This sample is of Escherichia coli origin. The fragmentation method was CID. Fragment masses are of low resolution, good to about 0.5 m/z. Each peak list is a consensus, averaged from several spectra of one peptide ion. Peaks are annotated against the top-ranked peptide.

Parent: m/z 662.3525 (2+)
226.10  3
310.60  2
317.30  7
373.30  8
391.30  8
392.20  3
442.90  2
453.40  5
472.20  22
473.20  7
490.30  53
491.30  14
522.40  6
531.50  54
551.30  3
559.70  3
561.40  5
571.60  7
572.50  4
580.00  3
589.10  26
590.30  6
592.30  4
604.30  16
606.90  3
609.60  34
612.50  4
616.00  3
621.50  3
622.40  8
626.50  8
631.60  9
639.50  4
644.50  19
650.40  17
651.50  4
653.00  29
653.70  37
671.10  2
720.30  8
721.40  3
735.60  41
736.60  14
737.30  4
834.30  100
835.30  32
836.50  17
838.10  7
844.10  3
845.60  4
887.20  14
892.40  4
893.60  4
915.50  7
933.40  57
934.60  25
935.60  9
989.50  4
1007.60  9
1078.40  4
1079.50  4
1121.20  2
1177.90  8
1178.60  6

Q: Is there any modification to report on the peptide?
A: The answer is no.

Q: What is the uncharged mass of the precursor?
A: Multiplying (m/z − 1.00728) by 2 gives a neutral mass of 1322.690 Da.

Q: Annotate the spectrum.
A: 317.30 -> y3, 604.30 -> y6, 735.60 -> y7, 834.30 -> y8, 933.40 -> y9, 531.50 -> y10^2, 391.30 -> b3, 490.30 -> b4, 720.30 -> b6, 892.40 -> b8, 1007.60 -> b9, 1078.40 -> b10, 915.50 -> y9-H2O, 373.30 -> b3-H2O, 472.20 -> b4-H2O, 989.50 -> b9-H2O, 561.40 -> a5, 589.10 -> y11^2 or b5, 653.70 -> parent-H2O^2, 491.30 -> b4 isotope, 721.40 -> b6 isotope, 736.60 -> y7 isotope, 835.30 -> y8 isotope, 934.60 -> y9 isotope

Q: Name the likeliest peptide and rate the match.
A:
- FDKVVMTADAVK: 99%

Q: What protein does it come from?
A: Large ribosomal subunit protein uL4 (rplD, P60723), residues 183 to 194.